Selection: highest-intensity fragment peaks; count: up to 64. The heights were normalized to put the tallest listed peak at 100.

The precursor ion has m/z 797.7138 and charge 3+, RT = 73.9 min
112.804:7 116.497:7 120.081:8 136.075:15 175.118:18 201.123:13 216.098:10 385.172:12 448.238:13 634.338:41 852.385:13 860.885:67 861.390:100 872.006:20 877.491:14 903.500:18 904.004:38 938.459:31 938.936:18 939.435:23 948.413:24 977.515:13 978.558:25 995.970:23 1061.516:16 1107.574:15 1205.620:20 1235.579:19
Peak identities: 175.118 = y1+ | 861.390 = y7+ | 948.413 = y8+ | 1061.516 = y9+ | 1235.579 = y11+ | 860.885 = y15++ | 938.936 = y17++ | 216.098 = b2+ | 852.385 = y15-NH3++ | 385.172 = b4-NH3+ | 201.123 = int SL | 939.435 = y17++ isotope
Top candidate: QSSVLGVPLDC[Carbamidomethyl]SSLSPDAC[Carbamidomethyl]KDR (good)
Mods: carbamidomethylation on C11 and carbamidomethylation on C19
Molecular formula: C97H163N29O37S2
Theoretical neutral mass: 2390.1206 Da
Backbone bonds with an ion: 8 of 21
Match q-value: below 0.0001
Organism: Toxoplasma gondii
Measured neutral mass: 2390.120 Da
Order not shown by the fragments: Q1-S2, S3-L5, G6-V7, P8-C11, P16-D21

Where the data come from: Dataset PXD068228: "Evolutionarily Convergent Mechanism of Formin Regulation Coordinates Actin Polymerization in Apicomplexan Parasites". Source organism: Toxoplasma gondii ME49. Conditions of this sample: strain: ME49; extract: in-gel tryptic digest. Digestion of the proteins employed trypsin. The spectra were recorded on Orbitrap Eclipse.